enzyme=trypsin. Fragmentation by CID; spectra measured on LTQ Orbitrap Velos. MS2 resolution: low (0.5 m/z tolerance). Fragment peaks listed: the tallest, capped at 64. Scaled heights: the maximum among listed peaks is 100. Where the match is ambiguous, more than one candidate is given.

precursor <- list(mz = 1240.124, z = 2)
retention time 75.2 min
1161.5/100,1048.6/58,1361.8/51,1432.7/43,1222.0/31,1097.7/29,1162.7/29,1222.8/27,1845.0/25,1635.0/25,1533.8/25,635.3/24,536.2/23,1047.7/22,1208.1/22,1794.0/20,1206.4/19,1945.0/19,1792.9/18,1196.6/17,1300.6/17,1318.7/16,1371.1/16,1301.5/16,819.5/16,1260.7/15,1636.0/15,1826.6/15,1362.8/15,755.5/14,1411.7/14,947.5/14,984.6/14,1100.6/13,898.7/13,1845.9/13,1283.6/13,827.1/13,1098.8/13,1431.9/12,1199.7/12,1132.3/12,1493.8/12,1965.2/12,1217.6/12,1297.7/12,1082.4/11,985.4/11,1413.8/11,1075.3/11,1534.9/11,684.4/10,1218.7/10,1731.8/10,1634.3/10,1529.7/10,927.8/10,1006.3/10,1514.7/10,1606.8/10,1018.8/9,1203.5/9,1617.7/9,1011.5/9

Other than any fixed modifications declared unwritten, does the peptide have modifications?
Yes. Modification entry: oxidation on M24.

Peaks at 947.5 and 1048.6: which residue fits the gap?
The match is threonine (T): gap 101.1, residue mass 101.0.

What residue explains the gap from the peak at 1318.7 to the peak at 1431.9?
The gap comes to 113.2. The residue that fits is leucine or isoleucine (L/I), residue mass 113.1.

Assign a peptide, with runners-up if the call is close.
TNDIAGDGTTTATVLTQAIVNAGM(ox)K
Confidence: 99%

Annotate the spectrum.
| m/z | ion |
|---|---|
| 536.2 | y_5 |
| 635.3 | y_6 |
| 819.5 | y_8 |
| 947.5 | y_9 |
| 1048.6 | y_10 |
| 1161.5 | y_11 |
| 1260.7 | y_12 |
| 1361.8 | y_13 |
| 1432.7 | y_14 |
| 1533.8 | y_15 |
| 1635.0 | y_16 |
| 1792.9 | y_18 |
| 1965.2 | y_20 |
| 1018.8 | y_21++ |
| 1075.3 | y_22++ |
| 1047.7 | b_11 |
| 1318.7 | b_14 |
| 1431.9 | b_15 |
| 1731.8 | b_18 |
| 1845.0 | b_19 |
| 1100.6 | b_12-H2O |
| 1300.6 | b_14-H2O |
| 1413.8 | b_15-H2O |
| 1514.7 | b_16-H2O |
| 1162.7 | y_11 isotope |
| 1301.5 | b_14-H2O isotope |
| 1362.8 | y_13 isotope |
| 1534.9 | y_15 isotope |
| 1636.0 | y_16 isotope |
| 1794.0 | y_18 isotope |
| 1845.9 | b_19 isotope |